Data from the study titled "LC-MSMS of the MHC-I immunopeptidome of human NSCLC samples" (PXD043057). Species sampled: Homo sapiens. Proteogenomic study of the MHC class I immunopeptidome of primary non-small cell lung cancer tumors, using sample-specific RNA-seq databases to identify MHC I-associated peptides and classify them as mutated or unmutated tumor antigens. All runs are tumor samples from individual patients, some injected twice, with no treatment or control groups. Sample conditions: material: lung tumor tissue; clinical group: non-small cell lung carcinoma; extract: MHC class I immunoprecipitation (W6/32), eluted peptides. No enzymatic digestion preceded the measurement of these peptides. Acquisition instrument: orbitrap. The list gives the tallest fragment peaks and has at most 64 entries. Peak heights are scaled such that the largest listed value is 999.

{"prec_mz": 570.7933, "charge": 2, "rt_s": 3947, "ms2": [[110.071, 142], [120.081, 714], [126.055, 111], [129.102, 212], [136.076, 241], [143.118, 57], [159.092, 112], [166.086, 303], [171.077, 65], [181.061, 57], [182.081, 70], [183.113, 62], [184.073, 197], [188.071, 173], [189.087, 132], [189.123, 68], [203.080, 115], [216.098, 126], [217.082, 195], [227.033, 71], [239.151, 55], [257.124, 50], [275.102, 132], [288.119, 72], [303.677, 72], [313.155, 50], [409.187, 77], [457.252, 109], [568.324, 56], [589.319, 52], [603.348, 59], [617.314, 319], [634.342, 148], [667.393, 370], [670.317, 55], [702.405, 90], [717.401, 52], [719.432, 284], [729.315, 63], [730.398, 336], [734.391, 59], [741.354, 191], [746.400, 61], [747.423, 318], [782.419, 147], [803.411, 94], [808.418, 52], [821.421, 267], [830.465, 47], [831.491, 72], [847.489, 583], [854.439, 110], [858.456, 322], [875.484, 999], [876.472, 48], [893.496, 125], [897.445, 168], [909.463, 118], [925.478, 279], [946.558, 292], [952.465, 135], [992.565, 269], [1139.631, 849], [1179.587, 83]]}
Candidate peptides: {"KPYTLMSMVA": "90%"}
Chemical formula: C51H85N11O14S2; Precursor mass error: +0.1 ppm; Matched intensity: 8%; Protein: Proteasome subunit beta type-3 (PSMB3, P49720); Organism: Homo sapiens; Neutral mass: 1139.572 Da; Order taken from the database: K1-L5, V9-A10
Ion assignments: 189.123: y2; 603.348: b5; 734.391: b6; 821.421: b7; 952.465: b8; 803.411: b7-H2O; 136.076: Imm-Y
Likely also present: NEDDVRVFF, charge 2, m/z 570.77; its peaks: 166.086: y1; 313.155: y2; 568.324: y4; 667.393: y5; 729.315: b6; 782.419: y6; 897.445: y7